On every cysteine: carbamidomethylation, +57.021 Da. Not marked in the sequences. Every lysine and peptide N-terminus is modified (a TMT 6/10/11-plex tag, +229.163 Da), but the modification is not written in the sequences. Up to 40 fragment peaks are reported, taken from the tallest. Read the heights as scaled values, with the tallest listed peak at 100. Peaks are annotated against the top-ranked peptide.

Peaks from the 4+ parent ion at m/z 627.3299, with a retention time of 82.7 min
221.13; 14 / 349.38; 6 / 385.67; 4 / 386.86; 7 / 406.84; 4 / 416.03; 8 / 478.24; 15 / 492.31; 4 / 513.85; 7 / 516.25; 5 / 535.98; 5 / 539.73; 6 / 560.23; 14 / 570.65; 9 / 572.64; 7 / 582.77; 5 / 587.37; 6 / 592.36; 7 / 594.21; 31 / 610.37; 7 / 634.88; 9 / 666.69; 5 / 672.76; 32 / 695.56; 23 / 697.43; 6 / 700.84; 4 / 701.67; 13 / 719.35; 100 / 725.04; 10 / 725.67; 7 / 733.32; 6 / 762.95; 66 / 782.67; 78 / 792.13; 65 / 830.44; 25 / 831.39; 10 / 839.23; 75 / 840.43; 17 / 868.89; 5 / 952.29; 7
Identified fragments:
221.13 y2
492.31 y5
733.32 y8
830.44 y9
868.89 y18 2+
478.24 b8 2+
725.04 b13 2+
782.67 b14 2+
839.23 b15 2+
587.37 y6-H2O
831.39 y9 isotope
Possible identities:
#1 VADALANAAGHLDDLPGALSALSD - fairly high, 90%
Chemical formula: C105[13C]4H177N28[15N]O38; Theoretical neutral mass: 2505.2914 Da; Error: -0.4 ppm; Bond coverage: 8 of 23; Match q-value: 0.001; Neutral mass: 2505.290 Da; Termini: one end was not made by the enzyme; Residues the ladder does not order: V1-A6, N7-A8, A9-D13, G17-L19, S20-L22, S23-D24

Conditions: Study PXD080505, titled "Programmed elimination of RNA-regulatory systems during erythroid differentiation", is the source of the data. The study's record names Homo sapiens and Mus musculus. Sample details: material: sorted blood reticulocytes; method: TMT multiplexed, SPS-MS3 with FAIMS; fraction: BPRP fraction 07. The protease here was trypsin. Which fragmentation method? CID. The fragment scans are low resolution (about ±0.5 m/z).